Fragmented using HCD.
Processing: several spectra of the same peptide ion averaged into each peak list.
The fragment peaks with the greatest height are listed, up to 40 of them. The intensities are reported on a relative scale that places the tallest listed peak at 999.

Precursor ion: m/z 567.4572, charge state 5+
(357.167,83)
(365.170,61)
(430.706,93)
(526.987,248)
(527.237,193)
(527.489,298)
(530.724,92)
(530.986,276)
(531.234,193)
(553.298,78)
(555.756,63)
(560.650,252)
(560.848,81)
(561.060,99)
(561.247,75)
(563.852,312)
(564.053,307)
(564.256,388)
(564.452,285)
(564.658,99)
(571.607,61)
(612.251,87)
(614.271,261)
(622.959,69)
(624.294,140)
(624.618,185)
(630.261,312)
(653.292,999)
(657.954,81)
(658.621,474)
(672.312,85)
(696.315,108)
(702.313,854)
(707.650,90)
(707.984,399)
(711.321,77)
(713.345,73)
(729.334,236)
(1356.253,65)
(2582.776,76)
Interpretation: W(+15.99)QQGNVFSC(+57.02)SVM(+15.99)HEALHNHYTQK
Posterior probability: 20%
Also possible: WQQGNVFSC(+57.02)SVM(+15.99)H(+15.99)EALHNHYTQK [5%]; WQQGNVFSC(+57.02)SVM(+15.99)HEALH(+15.99)NHYTQK [5%]; WQQGNVFSC(+57.02)SVM(+15.99)HEALHNH(+15.99)YTQK [5%]
Localization is not certain.
Fragment matches (first sequence): 653.292 (y16^3), 702.313 (y17^3), 630.261 (b5), 729.334 (b6), 612.251 (b5-H2O), 711.321 (b6-H2O), 563.852 (precursor-H2O^5), 564.053 (precursor-NH3^5), 564.256 (precursor-NH3^5 M+1), 564.452 (precursor-NH3^5 M+2), 564.658 (precursor-NH3^5 M+3)